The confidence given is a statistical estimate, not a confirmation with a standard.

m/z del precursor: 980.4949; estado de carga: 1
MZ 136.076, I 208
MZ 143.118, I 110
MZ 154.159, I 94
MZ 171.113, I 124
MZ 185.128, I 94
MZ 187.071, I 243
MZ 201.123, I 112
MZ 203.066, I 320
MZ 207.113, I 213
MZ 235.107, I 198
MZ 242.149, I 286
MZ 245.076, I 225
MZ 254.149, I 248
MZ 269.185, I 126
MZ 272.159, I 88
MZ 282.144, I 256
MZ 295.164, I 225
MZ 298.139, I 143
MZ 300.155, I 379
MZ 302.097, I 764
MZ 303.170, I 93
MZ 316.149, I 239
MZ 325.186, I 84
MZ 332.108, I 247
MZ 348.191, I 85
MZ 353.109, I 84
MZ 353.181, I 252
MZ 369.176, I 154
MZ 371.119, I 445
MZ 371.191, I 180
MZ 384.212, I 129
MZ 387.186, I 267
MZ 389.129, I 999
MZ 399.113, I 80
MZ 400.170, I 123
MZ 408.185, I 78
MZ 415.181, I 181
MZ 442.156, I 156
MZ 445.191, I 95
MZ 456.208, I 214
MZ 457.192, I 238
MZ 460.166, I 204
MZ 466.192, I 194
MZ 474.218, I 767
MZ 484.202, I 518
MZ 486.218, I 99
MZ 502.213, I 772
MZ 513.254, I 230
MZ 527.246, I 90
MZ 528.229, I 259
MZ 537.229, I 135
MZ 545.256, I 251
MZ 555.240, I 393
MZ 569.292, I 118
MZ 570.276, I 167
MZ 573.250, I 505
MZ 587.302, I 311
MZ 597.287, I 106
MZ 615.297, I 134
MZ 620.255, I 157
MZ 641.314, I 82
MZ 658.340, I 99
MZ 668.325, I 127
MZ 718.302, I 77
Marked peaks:
295.164 → y2
201.123 → b2
316.149 → b3
445.191 → b4
502.213 → b5
615.297 → b6
348.191 → y3-H2O
484.202 → b5-H2O
597.287 → b6-H2O
668.325 → b7-H2O
474.218 → a5
587.302 → a6
136.076 → Imm-Y
Peptide call: ISDEGIAYL - 99%
Precursor mass error: +1.4 ppm | Cleavages seen: 6 of 8 | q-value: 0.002 | Measured neutral mass: 979.488 Da | Order taken from the database: I1-S2, Y8-L9

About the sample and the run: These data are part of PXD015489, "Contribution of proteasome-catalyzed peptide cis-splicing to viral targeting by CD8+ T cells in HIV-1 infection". The sample analysed here came from Homo sapiens. Experimental condition: strain: C8166; material: T cell line cells; treatment: uninfected; extract: HLA class I-bound peptides (W6/32 immunoprecipitation). No digest: the peptides were measured without adding a protease. Mass spectrometer used: Orbitrap Fusion Lumos.